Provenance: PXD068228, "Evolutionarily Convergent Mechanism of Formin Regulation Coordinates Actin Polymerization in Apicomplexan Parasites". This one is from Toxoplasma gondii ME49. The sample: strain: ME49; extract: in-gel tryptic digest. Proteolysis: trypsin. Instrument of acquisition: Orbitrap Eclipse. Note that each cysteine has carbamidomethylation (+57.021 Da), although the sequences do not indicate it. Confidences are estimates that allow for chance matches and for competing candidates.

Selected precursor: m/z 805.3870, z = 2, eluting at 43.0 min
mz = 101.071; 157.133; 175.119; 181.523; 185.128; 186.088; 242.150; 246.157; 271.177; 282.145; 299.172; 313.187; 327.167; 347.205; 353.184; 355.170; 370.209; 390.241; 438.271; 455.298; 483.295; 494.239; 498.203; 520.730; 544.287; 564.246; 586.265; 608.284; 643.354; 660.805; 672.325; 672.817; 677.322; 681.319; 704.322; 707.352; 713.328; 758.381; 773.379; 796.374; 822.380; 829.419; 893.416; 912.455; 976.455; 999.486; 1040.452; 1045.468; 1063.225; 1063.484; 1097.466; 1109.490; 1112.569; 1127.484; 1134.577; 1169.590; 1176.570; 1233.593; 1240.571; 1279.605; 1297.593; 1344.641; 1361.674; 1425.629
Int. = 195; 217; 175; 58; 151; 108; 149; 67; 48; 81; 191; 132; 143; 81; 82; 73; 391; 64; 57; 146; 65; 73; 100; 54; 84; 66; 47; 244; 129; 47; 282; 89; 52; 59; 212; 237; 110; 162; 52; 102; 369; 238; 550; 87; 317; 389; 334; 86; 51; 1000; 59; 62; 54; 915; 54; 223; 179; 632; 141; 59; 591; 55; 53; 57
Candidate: ALQGLSM(+15.99)ADVNM(+15.99)TAR [firm, 99%]
Modified residues: oxidation on M7 and oxidation on M12; Elemental formula: C64H112N20O24S2; Precursor mass error: -0.3 ppm; Backbone bonds with an ion: 13 of 14; Taxon: Toxoplasma gondii; Neutral mass: 1608.759 Da; Order taken from the database: A1-L2
Ions assigned: {"immonium Q": 101.071, "a2": 157.133, "y1": 175.119, "b2": 185.128, "QG internal": 186.088, "LQ internal": 242.150, "y2": 246.157, "LQG internal": 299.172, "b3": 313.187, "y3": 347.205, "b4-NH3": 353.184, "b4": 370.209, "a5": 455.298, "b5": 483.295, "y4": 494.239, "y9++": 520.730, "y5-CH4SO": 544.287, "y10++": 564.246, "y5": 608.284, "y6-CH4SO": 643.354, "y13-H2O++": 704.322, "y6": 707.352, "y13++": 713.328, "y7-CH4SO": 758.381, "y7": 822.380, "y8-CH4SO": 829.419, "y8": 893.416, "y9-CH4SO": 976.455, "y9": 1040.452, "y10-CH4SO": 1063.484, "y10": 1127.484, "y11-CH4SO": 1176.570, "y12-CH4SO": 1233.593, "y11": 1240.571, "y12": 1297.593}